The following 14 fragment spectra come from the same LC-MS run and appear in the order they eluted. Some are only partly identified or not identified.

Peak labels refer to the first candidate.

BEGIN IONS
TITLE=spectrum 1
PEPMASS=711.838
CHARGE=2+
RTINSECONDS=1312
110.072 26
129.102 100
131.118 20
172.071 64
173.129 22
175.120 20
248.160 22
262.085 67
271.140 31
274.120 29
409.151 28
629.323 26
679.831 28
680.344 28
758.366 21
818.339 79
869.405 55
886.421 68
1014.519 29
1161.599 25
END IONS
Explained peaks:
y1-H2O: 129.102
y8: 886.421
b2: 262.085
int(GN): 172.071
y8-NH3: 869.405
y9: 1014.519
b3: 409.151
y6: 629.323
y2: 248.160
y7: 758.366
Candidates:
1. M[Oxidation]NFKQELN[Ammonia-loss]GNTK, probability 35%
2. M[Oxidation]NFKQELNGN[Ammonia-loss]TK, probability 35%
The peaks do not settle the modification site.
Observed mass: 1421.661 Da

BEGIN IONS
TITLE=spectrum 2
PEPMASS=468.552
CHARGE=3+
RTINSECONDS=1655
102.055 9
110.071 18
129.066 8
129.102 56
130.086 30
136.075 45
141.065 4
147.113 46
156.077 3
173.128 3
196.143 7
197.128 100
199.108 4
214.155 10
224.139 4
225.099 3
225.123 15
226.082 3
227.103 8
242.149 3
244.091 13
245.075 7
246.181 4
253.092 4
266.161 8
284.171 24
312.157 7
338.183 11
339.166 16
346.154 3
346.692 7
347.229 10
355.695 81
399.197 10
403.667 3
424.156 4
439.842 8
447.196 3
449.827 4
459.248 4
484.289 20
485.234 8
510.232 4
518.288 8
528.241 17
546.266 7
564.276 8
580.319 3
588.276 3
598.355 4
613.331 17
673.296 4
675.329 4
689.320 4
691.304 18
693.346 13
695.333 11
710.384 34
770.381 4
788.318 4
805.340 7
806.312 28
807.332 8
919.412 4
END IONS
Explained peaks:
y1-H2O: 129.102
y1: 147.113
immonium Y: 136.075
y1-NH3: 130.086
y2: 284.171
y5: 691.304
immonium H: 110.071
y4: 528.241
b3-NH3: 339.166
b2-NH3: 225.123
b3-H2O: 338.183
b6-H2O: 695.333
a2: 214.155
y3: 399.197
immonium E: 102.055
b4: 485.234
y2-H2O: 266.161
y4-H2O: 510.232
b2-H2O: 224.139
y7: 919.412
y6-H2O: 788.318
y5-H2O: 673.296
y6^2: 403.667
b2: 242.149
y5^2: 346.154
Candidates:
1. QLNEIN[Deamidated]YEDHK, probability 90%
Observed mass: 1402.634 Da | Order taken from the database: Q1-L2, N3-E4

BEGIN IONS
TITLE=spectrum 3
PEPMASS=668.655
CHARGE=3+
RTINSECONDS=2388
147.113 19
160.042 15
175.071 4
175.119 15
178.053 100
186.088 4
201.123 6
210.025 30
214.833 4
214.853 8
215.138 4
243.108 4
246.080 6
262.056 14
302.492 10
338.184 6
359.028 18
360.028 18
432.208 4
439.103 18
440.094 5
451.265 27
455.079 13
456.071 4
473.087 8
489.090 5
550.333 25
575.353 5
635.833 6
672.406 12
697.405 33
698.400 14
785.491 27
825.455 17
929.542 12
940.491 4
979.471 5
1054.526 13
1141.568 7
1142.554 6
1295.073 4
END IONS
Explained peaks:
y5: 697.405
y3: 451.265
y4: 550.333
y6: 825.455
y1: 175.119
y8: 1054.526
y9: 1141.568
y2: 338.184
y7: 940.491
b7^2: 432.208
Candidates:
1. KYNSQNQSNN[Deamidated]QFVLYR, probability 85%
2. KYNSQNQSNNQ[Deamidated]FVLYR, probability 10%
The peaks do not settle the modification site.
Observed mass: 2002.943 Da | Order taken from the database: K1-Q7

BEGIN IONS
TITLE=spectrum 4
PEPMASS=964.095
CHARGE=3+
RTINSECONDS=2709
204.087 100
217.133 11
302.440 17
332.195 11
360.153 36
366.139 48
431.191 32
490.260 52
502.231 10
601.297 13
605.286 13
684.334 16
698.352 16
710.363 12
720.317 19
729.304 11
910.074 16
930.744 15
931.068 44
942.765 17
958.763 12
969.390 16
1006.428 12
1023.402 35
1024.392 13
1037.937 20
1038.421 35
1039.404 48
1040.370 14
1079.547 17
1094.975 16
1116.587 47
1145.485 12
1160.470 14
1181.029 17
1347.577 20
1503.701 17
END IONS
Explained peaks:
y5: 490.260
y27^3: 931.068
int(PFD): 360.153
y10: 1023.402
y20^2: 1038.421
int(PFDA): 431.191
y26^2: 1347.577
y7: 720.317
y23^2: 1181.029
parent-CH4SO^3: 942.765
y21^2: 1094.975
b7-H2O: 684.334
y11: 1160.470
y6: 605.286
b6: 601.297
y20-CH4SO^2: 1006.428
y22^2: 1145.485
y3: 332.195
int(PFDAA): 502.231
Candidates:
1. VPFDAATLHTSTAM[Oxidation]AAQ[Deamidated]HGMDDDGTGQK, probability 70%
Observed mass: 2889.263 Da

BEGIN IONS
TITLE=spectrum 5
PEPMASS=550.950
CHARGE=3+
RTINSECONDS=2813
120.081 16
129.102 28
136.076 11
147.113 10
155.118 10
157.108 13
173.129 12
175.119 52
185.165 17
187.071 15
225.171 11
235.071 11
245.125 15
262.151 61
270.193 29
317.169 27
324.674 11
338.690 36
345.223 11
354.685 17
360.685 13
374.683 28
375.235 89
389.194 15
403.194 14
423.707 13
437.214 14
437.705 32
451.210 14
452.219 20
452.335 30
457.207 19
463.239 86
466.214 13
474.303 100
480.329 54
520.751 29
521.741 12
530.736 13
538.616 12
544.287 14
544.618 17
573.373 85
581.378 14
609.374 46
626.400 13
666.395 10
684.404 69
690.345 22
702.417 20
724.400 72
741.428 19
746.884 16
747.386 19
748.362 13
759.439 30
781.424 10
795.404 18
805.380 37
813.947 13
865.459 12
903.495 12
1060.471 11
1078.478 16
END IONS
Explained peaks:
y4: 474.303
y3: 375.235
y5: 573.373
y6-H2O: 684.404
y2: 262.151
b4: 480.329
y1: 175.119
b5: 609.374
b7: 805.380
b8-H2O^2: 437.705
a4: 452.335
y7: 759.439
b2: 270.193
b6^2: 374.683
y6: 702.417
y7-H2O: 741.428
b10: 1078.478
y2-NH3: 245.125
int(GE): 187.071
b7^2: 403.194
a5: 581.378
y1-H2O: 157.108
b10-H2O^2: 530.736
b9-H2O^2: 466.214
b6: 748.362
y10^2: 521.741
y9: 903.495
b10-H2O: 1060.471
Candidates:
1. RIPIEDGSGEVVLSR plus an aluminium ion in place of three protons (+23.958 Da), site not determined, probability 90%
Observed mass: 1649.828 Da

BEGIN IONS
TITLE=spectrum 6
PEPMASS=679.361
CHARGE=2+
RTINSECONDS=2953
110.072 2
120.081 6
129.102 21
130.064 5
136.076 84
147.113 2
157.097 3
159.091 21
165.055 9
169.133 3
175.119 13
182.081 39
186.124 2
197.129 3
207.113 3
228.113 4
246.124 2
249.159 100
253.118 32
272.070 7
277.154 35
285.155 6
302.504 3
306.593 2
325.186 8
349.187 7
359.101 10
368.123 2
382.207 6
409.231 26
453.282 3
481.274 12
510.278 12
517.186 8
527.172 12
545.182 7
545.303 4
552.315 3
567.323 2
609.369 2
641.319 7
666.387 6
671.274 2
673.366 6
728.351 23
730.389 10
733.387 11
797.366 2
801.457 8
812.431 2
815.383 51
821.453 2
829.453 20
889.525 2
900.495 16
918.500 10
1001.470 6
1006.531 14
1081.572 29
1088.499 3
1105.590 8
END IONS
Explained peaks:
a2: 249.159
immonium Y: 136.076
y1: 182.081
b2: 277.154
y2: 253.118
y10: 1081.572
int(GV-CO): 129.102
b9: 1006.531
int(PVQGV): 481.274
y7: 733.387
y9: 918.500
int(PVQ): 325.186
int(YGK): 349.187
int(VQG): 285.155
int(PVQG): 382.207
int(GV): 157.097
int(PV-CO): 169.133
int(KPVQ): 453.282
int(PV): 197.129
int(PVQGVA): 552.315
int(GK): 186.124
b7: 821.453
Candidates:
1. YIYGKPVQGVAY, probability 99%
Observed mass: 1356.707 Da | Peptide ends: one end was not made by the enzyme | Order taken from the database: Y1-I2, G4-K5, P6-V7, Q8-G9

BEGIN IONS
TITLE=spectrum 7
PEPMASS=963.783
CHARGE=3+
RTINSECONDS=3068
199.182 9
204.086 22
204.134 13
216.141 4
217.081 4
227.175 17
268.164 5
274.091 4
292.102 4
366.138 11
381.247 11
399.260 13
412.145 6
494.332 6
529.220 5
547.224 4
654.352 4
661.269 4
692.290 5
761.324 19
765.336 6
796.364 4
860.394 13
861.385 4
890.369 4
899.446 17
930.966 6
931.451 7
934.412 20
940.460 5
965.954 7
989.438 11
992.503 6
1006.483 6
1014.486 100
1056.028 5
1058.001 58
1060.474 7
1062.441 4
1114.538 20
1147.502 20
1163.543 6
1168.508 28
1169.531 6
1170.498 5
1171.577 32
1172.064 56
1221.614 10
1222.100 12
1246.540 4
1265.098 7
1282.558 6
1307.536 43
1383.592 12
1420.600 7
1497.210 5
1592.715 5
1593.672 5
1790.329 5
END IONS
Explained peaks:
y17^2: 1014.486
y18^2: 1058.001
y20^2: 1172.064
y19^2: 1114.538
y21^2: 1221.614
y22^2: 1265.098
y16^2: 965.954
y20-NH3^2: 1163.543
y8: 992.503
b6-H2O: 529.220
y13^2: 796.364
b2: 217.081
Candidates:
1. SEGSSVN[Deamidated]LSPPLEQC[Carbamidomethyl]VPDRGQQYQGR, probability 80%
2. SEGSSVNLSPPLEQC[Carbamidomethyl]VPDRGQQYQGR with an M+1 precursor, probability 10%
Either deamidation, or the instrument picked a heavier isotope.
Observed mass: 2888.327 Da

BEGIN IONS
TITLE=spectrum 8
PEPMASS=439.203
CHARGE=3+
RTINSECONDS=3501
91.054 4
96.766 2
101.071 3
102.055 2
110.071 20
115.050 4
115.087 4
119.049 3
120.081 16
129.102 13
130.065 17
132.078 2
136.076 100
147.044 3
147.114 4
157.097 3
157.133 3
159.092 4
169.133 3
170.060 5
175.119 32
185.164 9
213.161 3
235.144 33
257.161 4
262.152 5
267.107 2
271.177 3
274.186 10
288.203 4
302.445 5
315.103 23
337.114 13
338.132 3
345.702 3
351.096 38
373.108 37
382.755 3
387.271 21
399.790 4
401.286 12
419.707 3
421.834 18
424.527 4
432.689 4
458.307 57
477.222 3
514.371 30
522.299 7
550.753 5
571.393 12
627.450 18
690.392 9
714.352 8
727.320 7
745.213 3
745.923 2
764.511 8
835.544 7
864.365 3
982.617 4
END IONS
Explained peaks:
y4: 458.307
y1: 175.119
y3: 387.271
immonium F: 120.081
y5: 571.393
y2: 274.186
y9^2: 550.753
y2-NH3: 257.161
b6: 745.213
y8^2: 477.222
y7^2: 419.707
Candidates:
1. TNFDNDIALVR, carrying a calcium ion in place of two protons (+37.947 Da) at an undetermined site, probability 90%
Observed mass: 1314.587 Da

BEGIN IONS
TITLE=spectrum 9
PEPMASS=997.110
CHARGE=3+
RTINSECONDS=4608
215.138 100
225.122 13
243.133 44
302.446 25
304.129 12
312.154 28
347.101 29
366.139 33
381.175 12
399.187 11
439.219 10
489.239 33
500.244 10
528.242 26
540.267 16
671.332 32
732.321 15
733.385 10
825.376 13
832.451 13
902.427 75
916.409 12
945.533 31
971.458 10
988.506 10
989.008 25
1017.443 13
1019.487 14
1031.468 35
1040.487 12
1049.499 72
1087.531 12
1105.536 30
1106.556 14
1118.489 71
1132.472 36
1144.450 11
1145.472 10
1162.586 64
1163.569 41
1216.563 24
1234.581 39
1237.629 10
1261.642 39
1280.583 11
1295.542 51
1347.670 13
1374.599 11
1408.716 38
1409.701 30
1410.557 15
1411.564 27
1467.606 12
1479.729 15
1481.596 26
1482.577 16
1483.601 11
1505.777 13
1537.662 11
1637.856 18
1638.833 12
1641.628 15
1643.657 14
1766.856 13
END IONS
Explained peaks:
a2: 215.138
y7: 902.427
y9: 1118.489
b2: 243.133
y8: 1031.468
int(C[Carbamidomethyl]AD): 347.101
b3-H2O: 312.154
y4: 540.267
b2-H2O: 225.122
y23^3: 916.409
b4-H2O: 399.187
y3: 439.219
Candidates:
1. ELSSFIQ[Deamidated]KGQ[Deamidated]ELC[Carbamidomethyl]ADYSENTFTEYK, probability 30%
2. ELSSFIQ[Deamidated]KGQELC[Carbamidomethyl]ADYSENTFTEYK with an M+1 precursor, probability 25%
3. ELSSFIQKGQ[Deamidated]ELC[Carbamidomethyl]ADYSENTFTEYK with an M+1 precursor, probability 25%
Either deamidation, or the instrument picked a heavier isotope.
Observed mass: 2988.308 Da

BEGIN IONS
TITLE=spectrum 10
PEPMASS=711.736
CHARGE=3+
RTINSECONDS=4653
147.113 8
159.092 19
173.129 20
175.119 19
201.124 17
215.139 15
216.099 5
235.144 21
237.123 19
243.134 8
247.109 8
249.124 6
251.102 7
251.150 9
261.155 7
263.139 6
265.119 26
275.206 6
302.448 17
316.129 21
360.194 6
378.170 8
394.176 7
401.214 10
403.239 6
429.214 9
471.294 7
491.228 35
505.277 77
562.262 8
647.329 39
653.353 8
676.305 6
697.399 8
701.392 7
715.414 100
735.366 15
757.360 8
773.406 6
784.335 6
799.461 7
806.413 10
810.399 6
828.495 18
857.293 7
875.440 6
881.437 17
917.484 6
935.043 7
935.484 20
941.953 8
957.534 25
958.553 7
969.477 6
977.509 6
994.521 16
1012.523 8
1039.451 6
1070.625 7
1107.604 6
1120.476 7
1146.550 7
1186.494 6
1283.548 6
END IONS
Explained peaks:
y7: 715.414
y5: 505.277
b2: 265.119
y9: 957.534
b8: 935.484
int(SL-CO): 173.129
a2: 237.123
y8: 828.495
int(SL): 201.124
b6: 735.366
int(TL): 215.139
y1: 147.113
b11^2: 653.353
b2-H2O: 247.109
int(IE): 243.134
y10: 1070.625
y3: 261.155
y17^2: 935.043
b3-H2O: 360.194
Candidates:
1. YTLNKN[Deamidated]SLKIEIPLPFGGK, probability 60%
2. YTLN[Deamidated]KNSLKIEIPLPFGGK, probability 35%
The peaks do not settle the modification site.
Observed mass: 2132.186 Da

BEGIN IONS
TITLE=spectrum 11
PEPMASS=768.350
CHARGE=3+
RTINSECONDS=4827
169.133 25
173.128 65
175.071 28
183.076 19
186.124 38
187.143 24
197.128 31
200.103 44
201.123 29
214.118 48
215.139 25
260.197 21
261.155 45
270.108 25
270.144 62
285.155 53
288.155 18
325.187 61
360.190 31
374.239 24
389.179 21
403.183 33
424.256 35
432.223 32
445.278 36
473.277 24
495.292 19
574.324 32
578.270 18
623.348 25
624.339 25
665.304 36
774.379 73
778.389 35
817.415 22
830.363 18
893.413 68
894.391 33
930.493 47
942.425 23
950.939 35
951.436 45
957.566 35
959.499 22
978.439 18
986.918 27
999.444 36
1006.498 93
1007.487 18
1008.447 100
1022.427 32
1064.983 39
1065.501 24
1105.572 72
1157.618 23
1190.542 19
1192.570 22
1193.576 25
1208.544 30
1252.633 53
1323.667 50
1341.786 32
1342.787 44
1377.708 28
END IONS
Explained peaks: no ion series assigned
Candidates: unidentified
Observed mass: 2302.028 Da

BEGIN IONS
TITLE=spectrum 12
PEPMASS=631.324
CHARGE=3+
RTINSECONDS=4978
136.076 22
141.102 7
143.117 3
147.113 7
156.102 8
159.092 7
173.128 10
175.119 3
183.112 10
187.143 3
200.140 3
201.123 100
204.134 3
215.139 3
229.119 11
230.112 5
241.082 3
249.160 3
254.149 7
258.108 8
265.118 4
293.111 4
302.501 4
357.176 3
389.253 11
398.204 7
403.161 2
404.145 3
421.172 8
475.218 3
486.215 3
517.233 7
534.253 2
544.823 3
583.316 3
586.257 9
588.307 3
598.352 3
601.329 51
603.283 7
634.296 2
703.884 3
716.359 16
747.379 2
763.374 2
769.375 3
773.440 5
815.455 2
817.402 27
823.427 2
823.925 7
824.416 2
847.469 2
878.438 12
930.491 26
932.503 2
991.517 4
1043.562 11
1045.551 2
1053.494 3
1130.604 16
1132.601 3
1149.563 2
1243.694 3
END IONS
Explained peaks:
a2: 201.123
y6: 601.329
y8: 817.402
y9: 930.491
immonium Y: 136.076
y7: 716.359
y11: 1130.604
y4: 389.253
b2: 229.119
y10: 1043.562
int(QE): 258.108
int(QEY): 421.172
y1: 147.113
y15-NH3^2: 823.925
int(PDGK): 398.204
int(QE-CO): 230.112
int(EY-CO): 265.118
int(EY): 293.111
b4: 486.215
y6-H2O: 583.316
b3: 357.176
y12: 1243.694
int(LT-CO): 187.143
int(LT): 215.139
y13^2: 703.884
y2: 204.134
y15-H2O^2: 823.427
int(IQEY): 534.253
int(QEY-H2O): 403.161
Candidates:
1. N[Deamidated]IQEYLSILTDPDGKGK, probability 95%
Observed mass: 1890.950 Da | Order taken from the database: N1-I2, P12-D13, G14-K15

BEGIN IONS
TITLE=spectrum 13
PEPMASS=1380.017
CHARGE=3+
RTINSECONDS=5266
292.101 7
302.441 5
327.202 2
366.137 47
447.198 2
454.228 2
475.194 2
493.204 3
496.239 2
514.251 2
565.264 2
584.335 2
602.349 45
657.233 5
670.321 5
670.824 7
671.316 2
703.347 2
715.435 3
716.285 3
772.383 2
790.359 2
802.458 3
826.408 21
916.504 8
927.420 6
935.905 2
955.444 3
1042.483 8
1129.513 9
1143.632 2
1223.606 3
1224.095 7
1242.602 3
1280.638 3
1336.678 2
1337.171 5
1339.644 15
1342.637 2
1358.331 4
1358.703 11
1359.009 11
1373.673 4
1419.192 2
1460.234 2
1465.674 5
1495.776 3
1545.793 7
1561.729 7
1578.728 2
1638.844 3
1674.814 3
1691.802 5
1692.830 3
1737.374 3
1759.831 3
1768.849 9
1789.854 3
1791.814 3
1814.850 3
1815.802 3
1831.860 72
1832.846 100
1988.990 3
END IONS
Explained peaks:
y6: 602.349
b31^2: 1768.849
y9: 916.504
y14: 1561.729
y22^2: 1224.095
b15: 1691.802
y24^2: 1337.171
b13: 1465.674
b6: 716.285
y8: 802.458
y7: 715.435
y27^2: 1495.776
b22-H2O^2: 1223.606
y15: 1674.814
b31-H2O^2: 1759.831
y23^2: 1280.638
y16: 1789.854
y18: 1988.990
b14: 1578.728
y26^2: 1460.234
y11: 1143.632
y14-H2O^2: 772.383
y6-H2O: 584.335
Candidates:
1. NN[Deamidated]NEKDM[Oxidation]ALTAFVLISLQ[Deamidated]EAKDIC[Carbamidomethyl]EEQVNSLPGSITK, probability 30%
2. N[Deamidated]NNEKDM[Oxidation]ALTAFVLISLQEAKDIC[Carbamidomethyl]EEQVNSLPGSITK with an M+1 precursor, probability 25%
3. NNN[Deamidated]EKDM[Oxidation]ALTAFVLISLQ[Deamidated]EAKDIC[Carbamidomethyl]EEQVNSLPGSITK, probability 15%
4. N[Deamidated]NNEKDM[Oxidation]ALTAFVLISLQ[Deamidated]EAKDIC[Carbamidomethyl]EEQVNSLPGSITK, probability 15%
Observed mass: 4137.029 Da

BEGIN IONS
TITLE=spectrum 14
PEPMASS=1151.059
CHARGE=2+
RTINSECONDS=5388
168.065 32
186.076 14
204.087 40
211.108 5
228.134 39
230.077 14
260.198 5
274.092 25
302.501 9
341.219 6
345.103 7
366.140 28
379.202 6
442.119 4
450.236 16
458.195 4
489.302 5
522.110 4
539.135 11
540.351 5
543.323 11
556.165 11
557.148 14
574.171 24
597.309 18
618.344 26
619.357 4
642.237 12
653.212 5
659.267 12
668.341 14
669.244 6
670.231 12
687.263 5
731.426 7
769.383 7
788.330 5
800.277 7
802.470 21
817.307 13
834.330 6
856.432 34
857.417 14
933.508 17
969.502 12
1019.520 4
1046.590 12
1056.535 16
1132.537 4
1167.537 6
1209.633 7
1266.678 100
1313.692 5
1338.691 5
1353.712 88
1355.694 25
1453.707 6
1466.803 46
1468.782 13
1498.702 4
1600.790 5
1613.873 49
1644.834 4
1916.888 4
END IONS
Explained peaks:
y12: 1266.678
y13: 1353.712
y15: 1613.873
y14: 1466.803
int(NI): 228.134
y8: 856.432
b5: 574.171
y5: 597.309
y10: 1056.535
y4: 450.236
y6: 668.341
b2: 230.077
b5-NH3: 557.148
b7-NH3: 817.307
y9: 969.502
a6: 659.267
b6-NH3: 670.231
b5-H2O: 556.165
y7: 769.383
b3: 345.103
b6-H2O: 669.244
b7: 834.330
y3: 379.202
b6: 687.263
b4-H2O: 442.119
Candidates:
1. NDN[Deamidated]DNIFLSPLSISTAFAMTK with an M+1 precursor, probability 85%
2. NDNDN[Deamidated]IFLSPLSISTAFAMTK with an M+1 precursor, probability 5%
Observed mass: 2300.103 Da (M+1 peak) | Order taken from the database: N1-D2, D4-N5, P10-L11, M19-K21

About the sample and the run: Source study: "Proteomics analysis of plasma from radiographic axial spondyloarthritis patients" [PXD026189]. The sample was sourced from Homo sapiens. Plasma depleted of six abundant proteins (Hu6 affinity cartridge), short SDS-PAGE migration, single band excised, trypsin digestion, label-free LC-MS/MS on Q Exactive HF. Recorded for this sample: material: depleted plasma; time: baseline; treatment: none (pre-treatment); clinical group: axial spondyloarthritis, responder. The digest was prepared with trypsin. Mass spectrometer: Q Exactive HF.